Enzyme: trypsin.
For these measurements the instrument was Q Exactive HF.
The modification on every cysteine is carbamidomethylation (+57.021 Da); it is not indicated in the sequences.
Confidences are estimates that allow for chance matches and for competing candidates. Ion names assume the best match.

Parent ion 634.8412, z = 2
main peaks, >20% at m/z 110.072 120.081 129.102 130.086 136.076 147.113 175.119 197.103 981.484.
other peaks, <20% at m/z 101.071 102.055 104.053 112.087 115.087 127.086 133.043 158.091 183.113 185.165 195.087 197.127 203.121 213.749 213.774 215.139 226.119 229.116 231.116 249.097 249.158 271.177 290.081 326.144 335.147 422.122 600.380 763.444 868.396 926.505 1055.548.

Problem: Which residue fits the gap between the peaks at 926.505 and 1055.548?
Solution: The gap equals 129.043 and corresponds to glutamate (E), which has a residue mass of 129.043.

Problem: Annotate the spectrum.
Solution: 101.071: immonium Q | 102.055: immonium E | 112.087: immonium R-NH3 | 136.076: immonium Y | 158.091: y1-NH3 | 175.119: y1 | 197.103: b2-NH3 | 271.177: y2-NH3 | 326.144: b3-NH3 | 600.380: y5 | 763.444: y6 | 868.396: b7 | 926.505: y7 | 981.484: b8 | 1055.548: y8

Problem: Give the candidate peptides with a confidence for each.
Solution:
1. GREYYQALLR, 99%

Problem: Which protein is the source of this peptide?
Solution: Uncharacterized protein (DPMN_162629, A0A9D4ERV6), residues 146 to 155.